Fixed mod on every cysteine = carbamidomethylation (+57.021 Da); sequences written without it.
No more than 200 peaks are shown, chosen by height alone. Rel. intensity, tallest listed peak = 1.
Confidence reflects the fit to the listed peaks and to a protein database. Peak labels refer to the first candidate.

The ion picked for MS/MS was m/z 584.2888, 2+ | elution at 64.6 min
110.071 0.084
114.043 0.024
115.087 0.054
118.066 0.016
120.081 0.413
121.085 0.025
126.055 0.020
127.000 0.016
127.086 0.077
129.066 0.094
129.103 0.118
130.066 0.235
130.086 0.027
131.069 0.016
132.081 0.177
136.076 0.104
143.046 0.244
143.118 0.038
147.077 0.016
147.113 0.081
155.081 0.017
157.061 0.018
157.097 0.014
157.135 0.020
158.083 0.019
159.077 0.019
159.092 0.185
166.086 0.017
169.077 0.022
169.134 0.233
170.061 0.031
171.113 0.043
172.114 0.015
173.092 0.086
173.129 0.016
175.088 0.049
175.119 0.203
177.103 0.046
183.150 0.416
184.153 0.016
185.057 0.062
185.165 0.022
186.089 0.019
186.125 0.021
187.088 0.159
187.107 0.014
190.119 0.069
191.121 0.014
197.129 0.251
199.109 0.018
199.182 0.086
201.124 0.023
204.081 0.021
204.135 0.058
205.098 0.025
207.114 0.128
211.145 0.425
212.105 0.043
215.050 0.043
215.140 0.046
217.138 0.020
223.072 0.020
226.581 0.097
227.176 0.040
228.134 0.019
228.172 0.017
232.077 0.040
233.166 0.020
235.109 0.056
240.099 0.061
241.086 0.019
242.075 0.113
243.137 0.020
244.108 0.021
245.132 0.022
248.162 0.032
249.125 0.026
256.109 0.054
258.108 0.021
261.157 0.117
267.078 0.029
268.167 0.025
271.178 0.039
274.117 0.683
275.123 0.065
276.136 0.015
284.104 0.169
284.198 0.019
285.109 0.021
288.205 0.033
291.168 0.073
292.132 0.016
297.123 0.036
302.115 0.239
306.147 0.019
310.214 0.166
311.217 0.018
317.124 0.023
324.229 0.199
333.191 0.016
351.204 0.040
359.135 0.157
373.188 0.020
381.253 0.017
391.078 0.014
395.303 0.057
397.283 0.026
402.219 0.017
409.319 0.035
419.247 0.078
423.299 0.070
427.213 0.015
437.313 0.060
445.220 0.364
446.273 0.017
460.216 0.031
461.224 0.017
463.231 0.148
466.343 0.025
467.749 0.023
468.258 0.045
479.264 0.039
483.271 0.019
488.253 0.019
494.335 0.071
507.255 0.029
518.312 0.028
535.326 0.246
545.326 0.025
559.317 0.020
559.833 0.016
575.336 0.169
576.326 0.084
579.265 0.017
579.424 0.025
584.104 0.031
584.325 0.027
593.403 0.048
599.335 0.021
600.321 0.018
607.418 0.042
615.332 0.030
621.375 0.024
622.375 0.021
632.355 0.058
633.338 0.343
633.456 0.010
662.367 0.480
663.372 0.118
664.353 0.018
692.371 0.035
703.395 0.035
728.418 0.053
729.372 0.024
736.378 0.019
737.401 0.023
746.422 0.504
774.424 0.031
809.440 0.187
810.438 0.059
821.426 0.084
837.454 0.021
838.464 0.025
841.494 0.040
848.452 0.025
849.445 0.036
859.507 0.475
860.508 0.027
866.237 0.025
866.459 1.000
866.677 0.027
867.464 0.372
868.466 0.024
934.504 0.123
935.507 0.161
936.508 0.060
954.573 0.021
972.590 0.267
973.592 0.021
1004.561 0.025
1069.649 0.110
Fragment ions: {"175.119": "y1 +R", "288.205": "y2 +L", "419.247": "y3 +M", "518.312": "y4 +V", "575.336": "y5 +G", "662.367": "y6 +S", "809.440": "y7 +F", "866.459": "y8 +G", "302.115": "b2 +DW", "359.135": "b3 +G", "271.178": "y2-NH3", "402.219": "y3-NH3", "848.452": "y8-H2O", "284.104": "b2-H2O", "274.117": "a2", "292.132": "internal GFS", "120.081": "Imm-F", "159.092": "Imm-W", "121.085": "Imm-F iso1", "275.123": "a2 iso1", "285.109": "b2-H2O iso1", "663.372": "y6 iso1", "810.438": "y7 iso1", "867.464": "y8 iso1", "868.466": "y8 iso2"}
Peptide: DWGFSGVMLR
Probability: 0.99
Next best: none
Modified residues: none
Precursor mass error: +7.5 ppm
Bond coverage: 8 of 9
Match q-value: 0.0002
Precursor neutral mass: 1166.563 Da
Order not fixed by the main ion series: D1-W2

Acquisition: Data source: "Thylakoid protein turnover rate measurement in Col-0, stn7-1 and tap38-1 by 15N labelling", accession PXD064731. The origin of the sample is Arabidopsis thaliana. Sample conditions: strain: Col-0; genotype: wild type; treatment: 15N metabolic labelling. Proteins were digested with trypsin. Acquired on Orbitrap Exploris 240 with HCD.